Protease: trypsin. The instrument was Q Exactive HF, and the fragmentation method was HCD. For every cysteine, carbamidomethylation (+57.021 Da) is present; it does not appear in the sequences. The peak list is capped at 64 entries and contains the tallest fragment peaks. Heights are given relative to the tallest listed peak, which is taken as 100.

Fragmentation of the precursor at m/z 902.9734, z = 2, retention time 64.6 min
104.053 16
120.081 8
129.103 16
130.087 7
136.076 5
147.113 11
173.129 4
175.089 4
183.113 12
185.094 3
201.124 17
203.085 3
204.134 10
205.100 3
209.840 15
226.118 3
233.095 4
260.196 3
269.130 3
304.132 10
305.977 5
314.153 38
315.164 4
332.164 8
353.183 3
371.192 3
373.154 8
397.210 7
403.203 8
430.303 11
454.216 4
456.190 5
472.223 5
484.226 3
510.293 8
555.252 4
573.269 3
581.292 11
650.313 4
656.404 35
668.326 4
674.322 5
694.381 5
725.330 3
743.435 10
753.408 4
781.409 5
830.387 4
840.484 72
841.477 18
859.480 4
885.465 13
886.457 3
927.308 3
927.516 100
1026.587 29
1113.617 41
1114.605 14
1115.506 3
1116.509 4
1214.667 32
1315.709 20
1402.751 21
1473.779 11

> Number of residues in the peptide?
18 residues long.

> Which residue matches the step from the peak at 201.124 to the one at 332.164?
The residue mass of methionine (M) is 131.040, which matches the gap of 131.040.

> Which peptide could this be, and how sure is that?
VTMASTTSVSPSPEGLIK
Match confidence: 99%

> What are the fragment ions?
927.52: y9+
840.48: y8+
1113.62: y11+
314.15: b3-H2O+
656.40: y6+
1214.67: y12+
1026.59: y10+
1402.75: y14+
1315.71: y13+
201.12: b2+
129.10: y1-H2O+
104.05: imm(M)
183.11: b2-H2O+
1473.78: y15+
430.30: y4+
147.11: y1+
581.29: PSPEGL internal
304.13: TMA internal
743.44: y7+
332.16: b3+
510.29: PEGLI internal
403.20: b4+
130.09: y1-NH3+
397.21: PEGL internal
472.22: b5-H2O+
674.32: b7-H2O+
173.13: a2+
233.10: TM internal
175.09: MA-CO internal
205.10: TM-CO internal
185.09: SP internal
371.19: SVSP internal
573.27: b6-H2O+
203.09: MA internal
260.20: y2+

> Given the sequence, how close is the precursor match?
Theoretical m/z = 902.9717, thus error = +1.9 ppm.

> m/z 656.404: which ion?
That's y6+ at m/z 656.404, in other words the last 6 residues (PEGLIK), charge 1+.